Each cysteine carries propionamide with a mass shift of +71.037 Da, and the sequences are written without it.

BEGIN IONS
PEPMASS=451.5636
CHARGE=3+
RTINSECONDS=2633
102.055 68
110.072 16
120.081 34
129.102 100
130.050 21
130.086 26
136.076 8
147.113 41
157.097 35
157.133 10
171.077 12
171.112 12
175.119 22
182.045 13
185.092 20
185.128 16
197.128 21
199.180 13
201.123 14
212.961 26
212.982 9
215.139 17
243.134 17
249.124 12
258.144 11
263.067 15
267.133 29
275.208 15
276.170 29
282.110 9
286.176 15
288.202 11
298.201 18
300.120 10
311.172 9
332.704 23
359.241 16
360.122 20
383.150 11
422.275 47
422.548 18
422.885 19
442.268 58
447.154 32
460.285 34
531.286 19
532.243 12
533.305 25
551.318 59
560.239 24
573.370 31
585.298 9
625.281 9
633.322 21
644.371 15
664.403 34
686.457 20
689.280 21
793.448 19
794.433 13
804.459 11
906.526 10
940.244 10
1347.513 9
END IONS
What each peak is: {"y1": 147.113, "y2": 275.208, "y3": 422.275, "y4": 551.318, "y5": 664.403, "y5(2+)": 332.704, "y6": 793.448, "y7": 906.526, "y10(2+)": 633.322, "b2": 185.092, "b3": 300.120, "b4": 447.154, "b5": 560.239, "b6": 689.280, "y1-H2O": 129.102, "y1-NH3": 130.086, "y4-H2O": 533.305, "b3-H2O": 282.110, "b6-CH4SO": 625.281, "a2": 157.097, "a5": 532.243, "int(PDM[+15.9949])": 360.122, "immonium E": 102.055, "immonium F": 120.081}
Peptide call: SPDM[+15.9949]LEIEFKK
Certainty: very high, 99%
Runners-up: nothing close
Modifications: oxidation on M4
Theoretical neutral mass: 1351.6694 Da
Explained intensity: 51%
Protein's organism: Bos taurus
Neutral mass: 1351.669 Da
Order not fixed by the main ion series: none

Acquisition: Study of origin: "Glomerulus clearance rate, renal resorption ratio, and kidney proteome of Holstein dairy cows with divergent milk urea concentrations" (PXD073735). Material from Bos taurus was analysed. The sample: strain: German Holstein; material: kidney cortex and medulla; medium: total mixed ration, 15% crude protein. Digested with trypsin. The instrument was Q Exactive HF.